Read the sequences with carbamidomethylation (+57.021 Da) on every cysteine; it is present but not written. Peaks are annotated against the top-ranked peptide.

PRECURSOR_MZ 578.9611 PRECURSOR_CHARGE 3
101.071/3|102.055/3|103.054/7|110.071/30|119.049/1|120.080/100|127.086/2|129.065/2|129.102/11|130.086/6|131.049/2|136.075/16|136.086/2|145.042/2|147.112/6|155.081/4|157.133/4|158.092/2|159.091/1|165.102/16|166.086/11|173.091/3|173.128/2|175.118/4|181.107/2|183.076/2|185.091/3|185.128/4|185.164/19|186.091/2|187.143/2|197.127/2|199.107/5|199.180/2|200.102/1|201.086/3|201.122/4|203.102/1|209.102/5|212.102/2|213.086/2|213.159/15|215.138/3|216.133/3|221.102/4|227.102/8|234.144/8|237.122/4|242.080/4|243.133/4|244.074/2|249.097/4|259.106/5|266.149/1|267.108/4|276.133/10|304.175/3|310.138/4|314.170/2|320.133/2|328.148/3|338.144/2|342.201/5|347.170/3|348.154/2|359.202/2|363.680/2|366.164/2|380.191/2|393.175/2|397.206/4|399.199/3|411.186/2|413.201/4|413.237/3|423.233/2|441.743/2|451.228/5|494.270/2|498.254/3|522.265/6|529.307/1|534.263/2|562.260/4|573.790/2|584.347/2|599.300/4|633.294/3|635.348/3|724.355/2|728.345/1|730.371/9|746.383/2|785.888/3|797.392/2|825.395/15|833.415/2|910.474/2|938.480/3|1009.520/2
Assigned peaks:
mz,ion
101.071,imm(Q)
102.055,imm(E)
110.071,imm(H)
120.080,imm(F)
129.102,y1-H2O
130.086,y1-NH3
136.075,imm(Y)
147.112,y1
157.133,int AL-CO
181.107,int HA-CO
185.091,int TT-H2O
185.128,int AL
199.107,y3²⁺
200.102,int QA
203.102,int TT
209.102,int HA
215.138,int LE-CO
216.133,y2-H2O
227.102,int PE
234.144,y2
243.133,int LE
249.097,int EH-H2O
259.106,b2-NH3
267.108,int EH
276.133,b2
310.138,int PET-H2O
314.170,int ALE
320.133,int EHA-H2O
328.148,int PET
338.144,int EHA
347.170,b3
348.154,int TTY-H2O
363.680,b6²⁺
366.164,int TTY
380.191,int LEH
397.206,y3
399.199,b7²⁺
413.201,y7²⁺
451.228,int ALEH
498.254,y4
573.790,y10²⁺
599.300,y5
728.345,y6
730.371,y13²⁺
797.392,b7
825.395,y7
910.474,b8
938.480,y8
1009.520,y9
Ranking:
#1 FQALEHALPETTYSK [99%]
Monoisotopic mass: 1733.8625 Da
Matched intensity: 64%
Cleavages seen: 12 of 14
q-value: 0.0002
From protein: BMA-EFTU-2 (bma-eftu-2, A0A1U7F448)
Neutral mass: 1733.861 Da
Residues the ladder does not order: F1-Q2, L4-E5

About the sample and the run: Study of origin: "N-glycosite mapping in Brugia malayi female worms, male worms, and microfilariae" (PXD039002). Source species: Brugia malayi. Experimental condition: material: microfilariae; time: microfilariae; treatment: PNGase F deglycosylation in 18O water; extract: total tryptic peptides (no enrichment). The proteins had been digested by trypsin. Spectra were recorded on Q Exactive using HCD fragmentation.